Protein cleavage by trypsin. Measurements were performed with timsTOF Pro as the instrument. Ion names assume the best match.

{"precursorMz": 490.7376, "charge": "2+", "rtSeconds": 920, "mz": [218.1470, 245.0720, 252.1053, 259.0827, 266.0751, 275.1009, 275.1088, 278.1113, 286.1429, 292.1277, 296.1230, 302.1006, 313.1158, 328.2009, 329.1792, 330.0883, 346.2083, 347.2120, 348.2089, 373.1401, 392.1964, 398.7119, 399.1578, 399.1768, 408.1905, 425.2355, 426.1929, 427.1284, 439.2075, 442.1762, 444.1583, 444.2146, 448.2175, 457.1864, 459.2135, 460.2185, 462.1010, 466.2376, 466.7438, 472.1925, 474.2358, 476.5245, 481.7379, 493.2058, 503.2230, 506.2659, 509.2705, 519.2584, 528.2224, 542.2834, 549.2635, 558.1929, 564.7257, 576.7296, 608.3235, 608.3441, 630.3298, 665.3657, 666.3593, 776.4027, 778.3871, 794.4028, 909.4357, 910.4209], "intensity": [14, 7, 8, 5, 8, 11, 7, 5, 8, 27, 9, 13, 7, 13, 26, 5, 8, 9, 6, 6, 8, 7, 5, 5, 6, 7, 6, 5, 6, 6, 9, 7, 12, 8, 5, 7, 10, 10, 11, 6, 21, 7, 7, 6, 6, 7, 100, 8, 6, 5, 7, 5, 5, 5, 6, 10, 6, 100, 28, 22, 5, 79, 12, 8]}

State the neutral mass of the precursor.
979.461 Da, where the mass equals 2 times (m/z − 1.00728).

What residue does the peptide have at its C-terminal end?
Lysine, K.

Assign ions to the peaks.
{"y2": 218.1470, "int. EGV": 286.1429, "int. YQ": 292.1277, "int. DEG": 302.1006, "y3-H2O": 328.2009, "y3-NH3": 329.1792, "y3": 346.2083, "b4": 373.1401, "int. GVYQ": 448.2175, "precursor-H2O++": 481.7379, "y4": 509.2705, "y5": 608.3441, "y6": 665.3657, "y7-H2O": 776.4027, "y7": 794.4028, "y8": 909.4357}

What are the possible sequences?
1. ADEGVYQAK | 99%

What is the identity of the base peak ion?
mz=509.2705; ion=y4; description=the last 4 residues (YQAK), charge 1+

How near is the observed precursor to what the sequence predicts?
With a calculated m/z of 490.7378, the error comes to -0.4 ppm.

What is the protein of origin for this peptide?
Response regulator PleD (pleD, B8GZM2), residues 434 to 442.